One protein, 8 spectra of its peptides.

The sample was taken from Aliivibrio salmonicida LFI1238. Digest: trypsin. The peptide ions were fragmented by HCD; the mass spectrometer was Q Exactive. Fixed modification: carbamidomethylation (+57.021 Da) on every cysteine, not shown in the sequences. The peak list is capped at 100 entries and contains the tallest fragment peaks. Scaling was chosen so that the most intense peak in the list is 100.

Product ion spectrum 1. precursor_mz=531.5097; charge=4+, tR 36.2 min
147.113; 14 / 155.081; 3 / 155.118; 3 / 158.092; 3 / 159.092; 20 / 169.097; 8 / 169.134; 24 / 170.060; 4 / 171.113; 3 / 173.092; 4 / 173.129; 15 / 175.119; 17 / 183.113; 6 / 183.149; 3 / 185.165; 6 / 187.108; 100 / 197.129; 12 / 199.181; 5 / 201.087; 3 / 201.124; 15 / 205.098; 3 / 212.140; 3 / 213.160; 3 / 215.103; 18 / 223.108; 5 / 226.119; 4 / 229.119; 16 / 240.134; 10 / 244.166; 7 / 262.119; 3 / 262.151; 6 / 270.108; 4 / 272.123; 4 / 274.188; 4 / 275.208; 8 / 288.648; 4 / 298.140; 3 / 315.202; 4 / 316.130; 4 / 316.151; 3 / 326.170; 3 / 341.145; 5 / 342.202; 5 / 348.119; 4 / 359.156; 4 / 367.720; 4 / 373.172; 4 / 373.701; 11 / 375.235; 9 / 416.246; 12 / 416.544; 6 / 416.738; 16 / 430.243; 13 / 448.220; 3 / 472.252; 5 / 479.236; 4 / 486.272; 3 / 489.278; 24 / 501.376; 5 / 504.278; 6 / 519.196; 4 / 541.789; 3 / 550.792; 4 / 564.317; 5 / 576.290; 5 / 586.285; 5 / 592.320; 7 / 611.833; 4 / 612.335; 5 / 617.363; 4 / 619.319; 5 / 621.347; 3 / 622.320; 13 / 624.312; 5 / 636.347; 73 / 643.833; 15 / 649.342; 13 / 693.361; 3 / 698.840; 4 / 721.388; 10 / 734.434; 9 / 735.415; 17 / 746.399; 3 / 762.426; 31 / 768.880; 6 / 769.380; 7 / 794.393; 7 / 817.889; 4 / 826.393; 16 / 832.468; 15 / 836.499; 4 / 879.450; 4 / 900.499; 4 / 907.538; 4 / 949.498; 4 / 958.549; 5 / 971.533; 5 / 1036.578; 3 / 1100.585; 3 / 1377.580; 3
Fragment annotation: y1 = 147.113; immonium W = 159.092; a2 = 187.108; b2 = 215.103; b3 = 272.123; y2 = 275.208; int(SID-18) = 298.140; int(SID) = 316.151; b4-18 = 341.145; int(DLL) = 342.202; b4 = 359.156; int(GSID) = 373.172; y8(2+) = 486.272; y4 = 501.376; y9-18(2+) = 541.789; y9(2+) = 550.792; y10-64(2+) = 611.833; y10-64(2+) isotope = 612.335; y10(2+) = 643.833; y12(2+) = 768.880; y12(2+) isotope = 769.380; y13-64(2+) = 794.393; y13(2+) = 826.393; y7-64 = 836.499; y7 = 900.499; y8-64 = 907.538; y8 = 971.533; y9-64 = 1036.578; y9 = 1100.585
Peptide: DVGSIDSYWEAHM[Oxidation]DLLKK - 0.99
Likely interfering peptide: GGQVHLGLPVFNTVR [z=3] - y1 = 175.119; y2 = 274.188; y3 = 375.235; b5 = 479.236; y4 = 489.278; b6 = 592.320; y5 = 636.347; b7 = 649.342; y6 = 735.415; b8 = 762.426; y7 = 832.468; b10 = 958.549

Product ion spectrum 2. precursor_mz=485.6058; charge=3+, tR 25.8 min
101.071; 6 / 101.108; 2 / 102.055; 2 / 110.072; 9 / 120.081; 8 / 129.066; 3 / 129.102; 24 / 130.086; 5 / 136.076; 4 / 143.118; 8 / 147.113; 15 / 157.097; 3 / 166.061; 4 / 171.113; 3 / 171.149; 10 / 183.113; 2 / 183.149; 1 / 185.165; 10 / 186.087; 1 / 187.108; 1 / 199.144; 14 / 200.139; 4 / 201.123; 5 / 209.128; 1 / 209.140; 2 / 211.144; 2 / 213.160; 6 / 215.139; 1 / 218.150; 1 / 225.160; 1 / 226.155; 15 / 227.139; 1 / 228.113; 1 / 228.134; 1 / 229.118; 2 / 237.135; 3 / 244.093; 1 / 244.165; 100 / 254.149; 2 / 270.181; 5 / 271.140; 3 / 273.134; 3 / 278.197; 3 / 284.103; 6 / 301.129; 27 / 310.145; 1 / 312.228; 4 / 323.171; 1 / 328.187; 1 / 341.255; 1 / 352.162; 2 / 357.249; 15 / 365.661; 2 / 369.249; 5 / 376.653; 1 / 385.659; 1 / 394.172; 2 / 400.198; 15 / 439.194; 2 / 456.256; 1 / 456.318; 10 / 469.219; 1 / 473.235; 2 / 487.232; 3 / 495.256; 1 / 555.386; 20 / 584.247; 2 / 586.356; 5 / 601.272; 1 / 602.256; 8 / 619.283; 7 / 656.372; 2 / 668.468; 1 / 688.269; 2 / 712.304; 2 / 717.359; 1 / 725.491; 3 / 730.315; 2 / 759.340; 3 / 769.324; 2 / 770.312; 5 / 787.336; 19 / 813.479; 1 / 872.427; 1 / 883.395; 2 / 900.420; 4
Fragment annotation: immonium Q = 101.071; immonium K = 101.108; immonium H = 110.072; y1-18 = 129.102; y1-17 = 130.086; immonium Y = 136.076; int(GI-28) = 143.118; y1 = 147.113; int(GI) = 171.113; int(VV-28) = 171.149; int(IP-28) = 183.149; int(IV-28) = 185.165; int(QG) = 186.087; int(VS) = 187.108; int(VV) = 199.144; int(HV-28) = 209.140; int(IP) = 211.144; int(IV) = 213.160; y2-18 = 226.155; y2-17 = 227.139; int(HV) = 237.135; int(DQ) = 244.093; y2 = 244.165; int(GIV) = 270.181; a2 = 273.134; y5(2+) = 278.197; b2 = 301.129; int(IVV) = 312.228; y3 = 357.249; b6(2+) = 365.661; int(GIVV) = 369.249; b7-17(2+) = 385.659; b7(2+) = 394.172; b3 = 400.198; int(HVSD) = 439.194; y4 = 456.318; b4-18 = 469.219; b4 = 487.232; y5 = 555.386; b5-18 = 584.247; b5 = 602.256; y6 = 668.468; b6-18 = 712.304; y7 = 725.491; b6 = 730.315; a7 = 759.340; b7-18 = 769.324; b7-17 = 770.312; b7 = 787.336; a8 = 872.427; b8-17 = 883.395; b8 = 900.420
Peptide: YHVSDQGIVVIPK - 0.99

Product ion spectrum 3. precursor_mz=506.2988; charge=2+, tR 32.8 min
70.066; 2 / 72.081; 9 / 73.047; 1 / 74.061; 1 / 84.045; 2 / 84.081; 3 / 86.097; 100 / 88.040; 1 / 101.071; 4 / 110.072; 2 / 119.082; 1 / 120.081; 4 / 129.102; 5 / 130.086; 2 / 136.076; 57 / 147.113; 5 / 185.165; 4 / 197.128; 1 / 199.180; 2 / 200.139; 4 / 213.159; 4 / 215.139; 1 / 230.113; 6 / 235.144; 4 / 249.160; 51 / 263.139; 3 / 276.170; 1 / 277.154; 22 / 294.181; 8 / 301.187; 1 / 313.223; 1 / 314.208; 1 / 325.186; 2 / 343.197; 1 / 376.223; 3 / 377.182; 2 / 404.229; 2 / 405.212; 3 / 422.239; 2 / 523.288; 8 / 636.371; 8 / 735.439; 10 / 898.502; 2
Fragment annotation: immonium V = 72.081; immonium T = 74.061; immonium Q-17 = 84.045; immonium K-17 = 84.081; immonium L/I = 86.097; immonium Q = 101.071; immonium F = 120.081; y1-18 = 129.102; y1-17 = 130.086; immonium Y = 136.076; y1 = 147.113; int(VL-28) = 185.165; int(LT-18) = 197.128; int(VL) = 213.159; int(LT) = 215.139; int(TQ) = 230.113; int(YV-28) = 235.144; a2 = 249.160; int(YV) = 263.139; y2-18 = 276.170; b2 = 277.154; y2 = 294.181; int(VLT) = 314.208; int(LTQ-18) = 325.186; int(LTQ) = 343.197; b3 = 376.223; int(TQF) = 377.182; y3-18 = 404.229; y3-17 = 405.212; y3 = 422.239; y4 = 523.288; y5 = 636.371; y6 = 735.439; y7 = 898.502
Peptide: IYVLTQFK - 0.99

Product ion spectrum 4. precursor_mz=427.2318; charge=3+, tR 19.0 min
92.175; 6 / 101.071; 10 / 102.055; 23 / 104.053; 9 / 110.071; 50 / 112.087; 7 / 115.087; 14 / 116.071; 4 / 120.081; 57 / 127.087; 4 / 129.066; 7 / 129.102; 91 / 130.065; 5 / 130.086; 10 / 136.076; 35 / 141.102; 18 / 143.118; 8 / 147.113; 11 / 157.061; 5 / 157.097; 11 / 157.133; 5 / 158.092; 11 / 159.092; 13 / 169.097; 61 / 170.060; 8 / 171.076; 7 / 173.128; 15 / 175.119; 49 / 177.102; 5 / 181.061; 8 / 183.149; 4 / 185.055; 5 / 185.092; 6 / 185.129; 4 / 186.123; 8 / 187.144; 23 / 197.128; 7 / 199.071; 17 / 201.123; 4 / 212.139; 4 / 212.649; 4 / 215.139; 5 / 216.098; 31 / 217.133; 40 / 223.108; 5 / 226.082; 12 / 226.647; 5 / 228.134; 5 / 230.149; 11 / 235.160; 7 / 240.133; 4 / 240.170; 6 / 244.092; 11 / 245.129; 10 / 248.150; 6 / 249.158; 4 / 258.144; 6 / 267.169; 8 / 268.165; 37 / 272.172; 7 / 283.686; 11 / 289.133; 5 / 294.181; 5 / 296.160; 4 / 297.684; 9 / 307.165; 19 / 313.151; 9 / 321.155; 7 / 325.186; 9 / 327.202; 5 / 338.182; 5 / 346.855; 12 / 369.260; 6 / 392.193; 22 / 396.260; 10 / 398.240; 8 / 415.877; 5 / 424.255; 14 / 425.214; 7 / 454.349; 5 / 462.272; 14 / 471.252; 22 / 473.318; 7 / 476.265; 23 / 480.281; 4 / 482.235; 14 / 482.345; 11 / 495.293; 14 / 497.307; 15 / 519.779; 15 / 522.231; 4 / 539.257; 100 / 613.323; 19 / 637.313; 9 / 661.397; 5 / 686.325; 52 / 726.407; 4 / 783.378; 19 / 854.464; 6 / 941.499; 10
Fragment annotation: immonium R-17 = 112.087; immonium F = 120.081; immonium Y = 136.076; y1-17 = 158.092; y1 = 175.119; b2-18 = 212.139; b2 = 230.149; b5(2+) = 249.158; int(PAV) = 268.165; b6(2+) = 297.684; y2-17 = 321.155; b3 = 327.202; y2 = 338.182; y7(2+) = 392.193; int(KPAV) = 396.260; b4 = 398.240; y3 = 425.214; b5-17 = 480.281; y4 = 482.235; b5 = 497.307; y5-17 = 522.231; y5 = 539.257; y6 = 686.325; y7 = 783.378
Peptide: TKPAVPFGGSYR - 0.99

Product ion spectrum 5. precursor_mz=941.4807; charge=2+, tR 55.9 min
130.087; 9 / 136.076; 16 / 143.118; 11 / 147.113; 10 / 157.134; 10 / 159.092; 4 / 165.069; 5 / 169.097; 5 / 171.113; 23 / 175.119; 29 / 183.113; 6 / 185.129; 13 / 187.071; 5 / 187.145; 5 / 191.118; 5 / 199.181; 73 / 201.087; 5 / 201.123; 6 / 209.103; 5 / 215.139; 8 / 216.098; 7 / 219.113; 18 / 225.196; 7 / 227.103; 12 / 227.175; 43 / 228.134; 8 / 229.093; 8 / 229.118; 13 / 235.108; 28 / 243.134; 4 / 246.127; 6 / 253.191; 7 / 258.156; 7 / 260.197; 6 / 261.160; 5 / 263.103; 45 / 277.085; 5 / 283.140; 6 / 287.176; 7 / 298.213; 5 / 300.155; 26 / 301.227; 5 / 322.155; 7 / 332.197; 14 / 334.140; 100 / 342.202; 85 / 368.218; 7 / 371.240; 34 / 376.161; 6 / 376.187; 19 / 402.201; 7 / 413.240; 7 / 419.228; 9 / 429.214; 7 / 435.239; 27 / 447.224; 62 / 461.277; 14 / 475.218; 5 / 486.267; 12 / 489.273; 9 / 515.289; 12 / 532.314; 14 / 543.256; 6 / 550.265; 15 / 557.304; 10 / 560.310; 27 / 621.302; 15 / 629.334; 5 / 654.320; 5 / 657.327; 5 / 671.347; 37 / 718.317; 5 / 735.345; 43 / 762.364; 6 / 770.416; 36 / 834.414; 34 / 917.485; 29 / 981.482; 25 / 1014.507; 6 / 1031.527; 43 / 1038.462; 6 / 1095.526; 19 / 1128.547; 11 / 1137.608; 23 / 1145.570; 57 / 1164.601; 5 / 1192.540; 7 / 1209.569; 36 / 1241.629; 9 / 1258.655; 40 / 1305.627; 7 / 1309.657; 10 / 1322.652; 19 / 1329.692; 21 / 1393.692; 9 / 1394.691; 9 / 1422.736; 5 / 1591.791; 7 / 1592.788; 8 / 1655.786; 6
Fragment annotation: y1 = 175.119; a2 = 199.181; b2 = 227.175; y2-64 = 258.156; int(ADL) = 300.155; y2 = 322.155; int(FAL) = 332.197; int(DFA) = 334.140; b3 = 342.202; y3-64 = 371.240; int(NNF) = 376.161; int(IDF) = 376.187; y3 = 435.239; int(IDFA) = 447.224; a4 = 461.277; y4-64 = 486.267; b4 = 489.273; a5 = 532.314; y4 = 550.265; y5-64 = 557.304; b5 = 560.310; y5 = 621.302; y6-64 = 671.347; y6-17 = 718.317; y6 = 735.345; y13-17(2+) = 762.364; b7-17 = 770.416; y7 = 834.414; y8-64 = 917.485; y8 = 981.482; b9-17 = 1031.527; y9 = 1095.526; y10-64 = 1145.570; y10-17 = 1192.540; y10 = 1209.569; y11-64 = 1258.655; y11-17 = 1305.627; y11 = 1322.652; y12-64 = 1329.692; y12 = 1393.692; y12 isotope = 1394.691; y14-64 = 1591.791; y14-64 isotope = 1592.788; y14 = 1655.786
Peptide: LIDFALNNFVNADLM[Oxidation]R - 0.99

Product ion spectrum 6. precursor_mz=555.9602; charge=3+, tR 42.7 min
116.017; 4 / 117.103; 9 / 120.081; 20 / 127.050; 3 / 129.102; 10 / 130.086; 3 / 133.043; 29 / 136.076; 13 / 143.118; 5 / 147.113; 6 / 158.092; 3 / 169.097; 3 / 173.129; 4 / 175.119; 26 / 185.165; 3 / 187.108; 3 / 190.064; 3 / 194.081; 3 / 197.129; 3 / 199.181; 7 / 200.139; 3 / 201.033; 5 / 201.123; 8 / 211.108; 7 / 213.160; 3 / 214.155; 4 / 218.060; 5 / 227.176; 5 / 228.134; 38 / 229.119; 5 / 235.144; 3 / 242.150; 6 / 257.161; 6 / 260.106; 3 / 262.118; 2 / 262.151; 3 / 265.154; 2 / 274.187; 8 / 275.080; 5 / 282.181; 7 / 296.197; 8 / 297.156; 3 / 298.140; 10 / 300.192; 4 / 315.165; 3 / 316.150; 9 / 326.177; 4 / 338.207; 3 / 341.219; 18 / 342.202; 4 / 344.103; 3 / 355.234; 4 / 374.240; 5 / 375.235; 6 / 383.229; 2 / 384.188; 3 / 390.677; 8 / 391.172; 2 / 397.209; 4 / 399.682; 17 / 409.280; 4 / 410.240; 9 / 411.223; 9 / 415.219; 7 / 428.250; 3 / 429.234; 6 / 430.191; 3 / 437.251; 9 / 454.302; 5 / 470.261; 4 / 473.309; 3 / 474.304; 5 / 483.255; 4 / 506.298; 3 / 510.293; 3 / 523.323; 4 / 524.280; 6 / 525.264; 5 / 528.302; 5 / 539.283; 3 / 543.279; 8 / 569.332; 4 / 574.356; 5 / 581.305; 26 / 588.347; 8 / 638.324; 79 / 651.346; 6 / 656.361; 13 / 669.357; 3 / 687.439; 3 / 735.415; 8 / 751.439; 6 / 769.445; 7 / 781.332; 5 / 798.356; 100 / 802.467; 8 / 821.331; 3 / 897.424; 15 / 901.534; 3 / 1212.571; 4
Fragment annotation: immonium C(cam) = 133.043; immonium Y = 136.076; y1-17 = 158.092; int(SL-28) = 173.129; y1 = 175.119; int(LV-28) = 185.165; int(CG-28) = 190.064; int(II-28) = 199.181; a2 = 200.139; int(SL) = 201.123; b2-17 = 211.108; int(LV) = 213.160; int(QI-28) = 214.155; int(CG) = 218.060; int(II) = 227.176; b2 = 228.134; int(ID) = 229.119; int(QI) = 242.150; y2-17 = 257.161; int(VC) = 260.106; y2 = 274.187; int(CGG) = 275.080; int(SLV-18) = 282.181; int(IDS-18) = 298.140; int(SLV) = 300.192; int(IDS) = 316.150; b3 = 341.219; int(IID) = 342.202; int(QII) = 355.234; y7-18(2+) = 390.677; y7-17(2+) = 391.172; y7(2+) = 399.682; int(DSLV) = 415.219; int(IIDS) = 429.234; y3 = 437.251; b4 = 454.302; int(QIID) = 470.261; y4 = 524.280; b5 = 569.332; y5 = 581.305; y6 = 638.324; b6 = 656.361; b7-18 = 751.439; b7 = 769.445; y7-17 = 781.332; y7 = 798.356; y8 = 897.424; y11 = 1212.571
Peptide: VQIIDSLVCGGSYVR - 0.99
Likely interfering peptide: DGKFDEEIFNVSLR [z=3] - y3 = 375.235; y4 = 474.304; y5 = 588.347; y6 = 735.415; b7 = 821.331

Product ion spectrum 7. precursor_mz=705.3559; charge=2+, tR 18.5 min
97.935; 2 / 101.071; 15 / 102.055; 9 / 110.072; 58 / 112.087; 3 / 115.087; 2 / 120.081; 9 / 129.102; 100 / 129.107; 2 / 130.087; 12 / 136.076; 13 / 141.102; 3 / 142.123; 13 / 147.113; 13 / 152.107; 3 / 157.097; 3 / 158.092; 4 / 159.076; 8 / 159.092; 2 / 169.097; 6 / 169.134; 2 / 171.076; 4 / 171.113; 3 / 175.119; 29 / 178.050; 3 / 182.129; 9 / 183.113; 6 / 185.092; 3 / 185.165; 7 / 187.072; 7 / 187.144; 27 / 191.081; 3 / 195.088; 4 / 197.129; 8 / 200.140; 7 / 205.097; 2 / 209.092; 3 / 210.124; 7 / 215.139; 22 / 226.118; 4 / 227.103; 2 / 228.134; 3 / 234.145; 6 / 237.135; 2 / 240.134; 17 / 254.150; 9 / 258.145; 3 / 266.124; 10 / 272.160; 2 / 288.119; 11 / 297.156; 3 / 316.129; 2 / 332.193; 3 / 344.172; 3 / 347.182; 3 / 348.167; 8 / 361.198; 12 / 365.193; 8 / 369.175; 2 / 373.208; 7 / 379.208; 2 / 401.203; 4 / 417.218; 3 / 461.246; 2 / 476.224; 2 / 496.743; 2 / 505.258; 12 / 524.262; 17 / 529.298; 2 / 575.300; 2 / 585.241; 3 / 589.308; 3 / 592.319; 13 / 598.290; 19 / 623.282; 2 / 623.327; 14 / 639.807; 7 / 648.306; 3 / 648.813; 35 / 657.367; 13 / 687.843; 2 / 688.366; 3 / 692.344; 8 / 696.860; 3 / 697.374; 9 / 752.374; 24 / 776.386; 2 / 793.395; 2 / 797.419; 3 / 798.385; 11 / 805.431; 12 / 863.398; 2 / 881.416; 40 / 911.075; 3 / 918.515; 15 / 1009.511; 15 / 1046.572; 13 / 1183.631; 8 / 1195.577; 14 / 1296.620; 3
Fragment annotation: immonium E = 102.055; immonium R-17 = 112.087; immonium Y = 136.076; y1-17 = 158.092; immonium W = 159.092; y1 = 175.119; a2 = 187.144; b2-18 = 197.129; b2 = 215.139; b3-18 = 254.150; b3 = 272.160; int(TGE) = 288.119; y2-17 = 344.172; y2 = 361.198; a4 = 373.208; b4 = 401.203; y7-17(2+) = 496.743; y7(2+) = 505.258; y3 = 524.262; b5 = 529.298; y9(2+) = 598.290; y4 = 623.327; y10-18(2+) = 639.807; y10(2+) = 648.813; y5 = 752.374; y6-18 = 863.398; y6 = 881.416; y7 = 1009.511; y9 = 1195.577; y10 = 1296.620
Peptide: ITGEKEEVYWR - 0.99

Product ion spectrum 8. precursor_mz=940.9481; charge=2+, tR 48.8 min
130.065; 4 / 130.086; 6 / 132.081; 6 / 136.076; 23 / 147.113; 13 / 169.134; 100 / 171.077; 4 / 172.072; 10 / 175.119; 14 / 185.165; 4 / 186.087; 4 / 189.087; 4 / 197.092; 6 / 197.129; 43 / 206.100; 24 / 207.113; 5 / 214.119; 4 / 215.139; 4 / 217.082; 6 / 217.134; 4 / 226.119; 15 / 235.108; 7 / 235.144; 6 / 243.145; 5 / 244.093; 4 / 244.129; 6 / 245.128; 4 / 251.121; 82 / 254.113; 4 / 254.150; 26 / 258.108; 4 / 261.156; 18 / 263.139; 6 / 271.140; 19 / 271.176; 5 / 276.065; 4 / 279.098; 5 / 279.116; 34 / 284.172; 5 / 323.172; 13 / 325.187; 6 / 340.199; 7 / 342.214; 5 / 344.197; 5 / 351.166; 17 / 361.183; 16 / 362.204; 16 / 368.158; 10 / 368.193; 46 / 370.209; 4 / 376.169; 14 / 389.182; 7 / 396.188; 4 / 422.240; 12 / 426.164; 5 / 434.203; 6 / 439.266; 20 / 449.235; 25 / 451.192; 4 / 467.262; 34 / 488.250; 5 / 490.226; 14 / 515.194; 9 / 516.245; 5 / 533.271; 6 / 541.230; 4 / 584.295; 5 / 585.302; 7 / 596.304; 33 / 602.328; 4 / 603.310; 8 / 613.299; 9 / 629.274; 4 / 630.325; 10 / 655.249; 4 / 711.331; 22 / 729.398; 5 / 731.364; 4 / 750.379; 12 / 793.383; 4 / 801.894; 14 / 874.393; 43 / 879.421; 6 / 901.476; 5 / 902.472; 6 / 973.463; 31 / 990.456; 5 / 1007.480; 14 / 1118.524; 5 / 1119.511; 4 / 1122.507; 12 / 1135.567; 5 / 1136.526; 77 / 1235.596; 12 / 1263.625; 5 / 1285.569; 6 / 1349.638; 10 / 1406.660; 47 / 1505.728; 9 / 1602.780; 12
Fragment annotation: y1-17 = 130.086; immonium Y = 136.076; y1 = 147.113; int(PV-28) = 169.134; int(ST-18) = 171.077; int(GN) = 172.072; int(ST) = 189.087; int(PV) = 197.129; int(FS-28) = 207.113; int(NV) = 214.119; int(FP-28) = 217.134; int(FS) = 235.108; int(VY-28) = 235.144; y2-18 = 243.145; y2-17 = 244.129; int(FP) = 245.128; a2 = 251.121; int(PVG) = 254.150; y2 = 261.156; int(VY) = 263.139; int(VGN) = 271.140; int(YD) = 279.098; b2 = 279.116; y3-18 = 344.197; y3 = 362.204; int(PVGN) = 368.193; int(VGNV) = 370.209; b3 = 376.169; int(YDF) = 426.164; int(GNVY) = 434.203; y4 = 449.235; int(PVGNV) = 467.262; int(YVYD) = 541.230; y5 = 596.304; b6-17 = 629.274; int(PVGNVY) = 630.325; y6 = 711.331; y14-17(2+) = 793.383; y14(2+) = 801.894; y7 = 874.393; y8 = 973.463; y9-18 = 1118.524; y9 = 1136.526; y10 = 1235.596; y11 = 1349.638; y12 = 1406.660; y13 = 1505.728; y14 = 1602.780
Peptide: MFPVGNVYVYDFSTNK - 0.99

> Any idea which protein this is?
Glucose-1-phosphate adenylyltransferase (glgC, B6EQL6).

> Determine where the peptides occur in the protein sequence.
TKPAVPFGGSYR (38-49), LIDFALNNFVNADLMR (50-65), IYVLTQFK (66-73), MFPVGNVYVYDFSTNK (243-258), ITGEKEEVYWR (259-269), DVGSIDSYWEAHMDLLKK (270-287), VQIIDSLVCGGSYVR (320-334), YHVSDQGIVVIPK (400-412).

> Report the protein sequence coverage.
Covered: 109 of 418 residues = 26%.